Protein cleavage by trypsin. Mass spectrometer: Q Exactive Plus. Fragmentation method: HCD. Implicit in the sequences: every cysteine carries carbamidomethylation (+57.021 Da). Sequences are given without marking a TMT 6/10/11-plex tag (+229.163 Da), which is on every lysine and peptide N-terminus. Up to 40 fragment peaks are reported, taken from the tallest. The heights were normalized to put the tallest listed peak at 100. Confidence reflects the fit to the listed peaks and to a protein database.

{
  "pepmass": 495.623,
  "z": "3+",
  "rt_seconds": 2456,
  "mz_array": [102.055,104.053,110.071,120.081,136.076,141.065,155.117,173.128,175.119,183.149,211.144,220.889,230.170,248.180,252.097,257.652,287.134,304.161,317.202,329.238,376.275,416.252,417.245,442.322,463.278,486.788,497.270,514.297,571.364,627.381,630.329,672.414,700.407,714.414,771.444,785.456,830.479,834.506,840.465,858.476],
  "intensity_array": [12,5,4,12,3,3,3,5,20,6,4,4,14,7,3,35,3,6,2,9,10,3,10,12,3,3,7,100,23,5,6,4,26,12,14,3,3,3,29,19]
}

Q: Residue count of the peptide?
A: 11 residues.

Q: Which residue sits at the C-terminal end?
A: Arginine, i.e. R.

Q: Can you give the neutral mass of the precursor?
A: 1483.847 Da, from (m/z − 1.00728) × 3.

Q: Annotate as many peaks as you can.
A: 102.055 immonium E, 175.119 y_1, 183.149 int. IP-28, 211.144 int. IP, 230.170 whole tag, 257.652 y_4^2+, 287.134 y_2-17, 304.161 y_2, 329.238 b_1, 417.245 y_3, 442.322 b_2, 497.270 y_4-17, 514.297 y_4, 571.364 b_3, 627.381 y_5, 672.414 a_4, 700.407 b_4, 714.414 y_6, 771.444 b_5, 785.456 y_7, 830.479 a_6, 840.465 b_6-18, 858.476 b_6

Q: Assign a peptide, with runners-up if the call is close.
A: VLEEASIPLER (99%)